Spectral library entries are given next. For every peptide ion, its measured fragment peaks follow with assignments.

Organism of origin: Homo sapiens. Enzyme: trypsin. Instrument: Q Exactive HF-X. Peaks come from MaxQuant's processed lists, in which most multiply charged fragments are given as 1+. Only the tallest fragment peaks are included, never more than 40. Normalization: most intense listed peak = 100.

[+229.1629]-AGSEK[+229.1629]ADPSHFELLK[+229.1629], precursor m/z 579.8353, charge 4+
110.071	58	H immonium
120.081	12	F immonium
136.076	2	?
155.082	4	?
175.119	4	?
214.308	3	?
230.171	27	tag ion
249.124	3	internal FE-CO
257.141	3	internal HF-CO
277.119	4	internal FE
285.136	3	internal HF
301.208	4	b1
376.277	23	y1
473.293	3	?
489.361	19	y2
602.445	14	y3
713.478	3	y4-H2O
731.489	13	y4
761.359	6	?
878.558	10	y5
931.563	6	b5
947.667	3	?
960.503	8	?
963.512	4	?
1002.600	6	b6
1045.643	5	?
1117.628	100	b7
1158.773	4	?
1173.764	6	?
1214.682	4	b8
1273.718	15	a9
1283.703	18	b9-H2O
1301.713	33	b9
1410.778	8	a10
1420.761	3	b10-H2O
1438.774	6	b10
1714.884	3	b12
1823.152	3	?
1851.148	4	?
2022.268	3	?
Match probability: 0.99

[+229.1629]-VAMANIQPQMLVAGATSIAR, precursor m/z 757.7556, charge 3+
101.071	18	Q immonium
102.055	9	?
110.072	48	?
115.087	19	?
120.081	38	?
133.043	14	?
136.076	21	?
155.082	20	?
156.102	10	?
159.092	29	?
175.120	38	y1
198.124	10	internal QP-CO
213.088	9	?
226.119	73	internal QP
230.171	100	tag ion
248.182	25	?
268.166	11	?
301.245	10	a1
329.240	23	b1
337.153	9	?
357.160	30	internal PQM
360.200	14	?
376.277	20	?
400.277	26	b2
433.298	9	?
471.316	10	?
531.318	31	b3
542.351	31	?
602.355	38	b4
655.436	34	?
675.380	26	y7
716.398	99	b5
746.418	32	y8
829.482	31	b6
845.487	27	y9
957.545	36	b7
1089.610	15	y11
1099.601	9	?
1253.718	43	?
1314.723	33	y13
Match probability: 0.99